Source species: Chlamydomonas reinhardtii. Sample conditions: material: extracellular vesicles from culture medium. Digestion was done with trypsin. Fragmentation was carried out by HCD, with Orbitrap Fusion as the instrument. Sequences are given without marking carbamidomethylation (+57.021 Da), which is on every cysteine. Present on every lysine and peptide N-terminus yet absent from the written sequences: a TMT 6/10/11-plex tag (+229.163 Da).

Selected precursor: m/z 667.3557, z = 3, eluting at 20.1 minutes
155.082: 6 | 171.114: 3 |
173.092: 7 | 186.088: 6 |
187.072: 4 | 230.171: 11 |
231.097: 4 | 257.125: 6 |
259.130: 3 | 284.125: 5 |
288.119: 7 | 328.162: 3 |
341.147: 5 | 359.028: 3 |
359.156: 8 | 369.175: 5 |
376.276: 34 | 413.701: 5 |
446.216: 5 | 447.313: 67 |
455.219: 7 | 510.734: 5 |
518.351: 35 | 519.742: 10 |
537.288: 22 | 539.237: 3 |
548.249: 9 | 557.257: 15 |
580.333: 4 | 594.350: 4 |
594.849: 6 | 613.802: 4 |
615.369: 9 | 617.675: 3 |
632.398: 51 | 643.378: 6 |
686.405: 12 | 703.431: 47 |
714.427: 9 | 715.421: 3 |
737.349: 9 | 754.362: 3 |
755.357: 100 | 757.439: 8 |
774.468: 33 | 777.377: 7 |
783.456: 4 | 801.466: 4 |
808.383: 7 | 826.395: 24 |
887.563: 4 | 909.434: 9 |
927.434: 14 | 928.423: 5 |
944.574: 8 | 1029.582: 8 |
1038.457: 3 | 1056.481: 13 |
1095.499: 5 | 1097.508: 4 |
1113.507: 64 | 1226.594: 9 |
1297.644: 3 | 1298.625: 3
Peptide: GSYW[Dioxidation]ATEGLAANAAK
Assignment confidence: 0.90
Chemical formula: C83[13C]8H140N20[15N]2O28 | Calculated monoisotopic mass: 1999.0416 Da | Bonds covered: 12 of 14 | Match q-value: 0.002 | Protein: Hydroxyproline-rich cell wall protein (CHLRE_16g693500v5, A0A2K3CSG2) | Neutral mass: 1999.045 Da | Stretches of unproven order: G1-Y3
Fragment matches: 155.08 (int(AT-H2O)), 171.11 (int(GL)), 173.09 (int(AT)), 186.09 (int(AN)), 187.07 (int(EG)), 230.17 (whole tag), 231.10 (int(TE)), 257.13 (int(AAN)), 288.12 (int(TEG)), 328.16 (int(AANA)), 359.16 (int(ATEG)), 376.28 (y1), 447.31 (y2), 518.35 (y3), 537.29 (b3), 615.37 (y4-NH3), 632.40 (y4), 686.41 (y5-NH3), 703.43 (y5), 737.35 (b4-H2O), 755.36 (b4), 757.44 (y6-NH3), 774.47 (y6), 808.38 (b5-H2O), 826.40 (b5), 909.43 (b6-H2O), 927.43 (b6), 944.57 (y8), 1056.48 (b7), 1095.50 (b8-H2O), 1113.51 (b8), 1226.59 (b9)